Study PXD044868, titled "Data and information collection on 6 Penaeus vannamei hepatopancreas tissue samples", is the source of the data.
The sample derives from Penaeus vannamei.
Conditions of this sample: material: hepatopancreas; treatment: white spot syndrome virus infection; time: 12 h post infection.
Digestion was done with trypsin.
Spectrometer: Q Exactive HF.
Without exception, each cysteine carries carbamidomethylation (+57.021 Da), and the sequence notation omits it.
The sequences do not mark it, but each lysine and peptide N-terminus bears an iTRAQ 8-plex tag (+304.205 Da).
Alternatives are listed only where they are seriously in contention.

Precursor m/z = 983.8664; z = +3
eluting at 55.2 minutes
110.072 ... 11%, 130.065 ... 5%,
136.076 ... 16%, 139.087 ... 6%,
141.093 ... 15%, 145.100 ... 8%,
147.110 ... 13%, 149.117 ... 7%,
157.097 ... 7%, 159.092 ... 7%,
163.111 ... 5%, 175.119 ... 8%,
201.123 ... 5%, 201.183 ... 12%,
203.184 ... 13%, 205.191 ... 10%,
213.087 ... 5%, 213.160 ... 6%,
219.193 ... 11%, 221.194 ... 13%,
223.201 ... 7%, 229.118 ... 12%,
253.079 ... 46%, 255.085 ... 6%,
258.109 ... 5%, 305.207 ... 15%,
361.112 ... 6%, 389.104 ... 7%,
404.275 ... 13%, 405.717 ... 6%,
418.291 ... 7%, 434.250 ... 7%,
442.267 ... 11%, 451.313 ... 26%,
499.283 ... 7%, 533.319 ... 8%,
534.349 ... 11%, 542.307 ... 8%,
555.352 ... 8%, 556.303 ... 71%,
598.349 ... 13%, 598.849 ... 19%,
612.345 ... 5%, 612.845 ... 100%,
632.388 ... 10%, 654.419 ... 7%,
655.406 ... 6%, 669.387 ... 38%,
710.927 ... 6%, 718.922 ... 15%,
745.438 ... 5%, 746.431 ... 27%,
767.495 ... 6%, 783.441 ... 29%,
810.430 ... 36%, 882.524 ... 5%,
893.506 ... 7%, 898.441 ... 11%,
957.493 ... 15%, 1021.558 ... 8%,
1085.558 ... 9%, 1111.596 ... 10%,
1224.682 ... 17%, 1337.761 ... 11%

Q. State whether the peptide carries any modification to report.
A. Yes, the peptide is modified: oxidation on M20.

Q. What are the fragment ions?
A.
Imm-H	110.072
LD-28 internal	201.123
PD internal	213.087
IV internal	213.160
LD internal	229.118
AEG internal	258.109
y4^2	405.717
b1	442.267
y1	451.313
b6^2	499.283
y2-64	534.349
b2	555.352
b7^2	556.303
y2	598.349
b8^2	612.845
b3	654.419
b9^2	669.387
b10^2	718.922
y4-64	746.431
b4	767.495
b11^2	783.441
y4	810.430
b5	882.524
y5	957.493
y7-64	1021.558
y7	1085.558
b7	1111.596
b8	1224.682
b9	1337.761

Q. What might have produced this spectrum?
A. HIVLDDNLIVEVAEGAFPDM(ox)K (prob. 99%)

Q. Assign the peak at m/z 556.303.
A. The peak at m/z 556.303 is b7^2: the first 7 residues (HIVLDDN), charge 2+.

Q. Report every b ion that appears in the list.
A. b1, b2, b3, b4, b5, b6, b7, b8, b9, b10 and b11.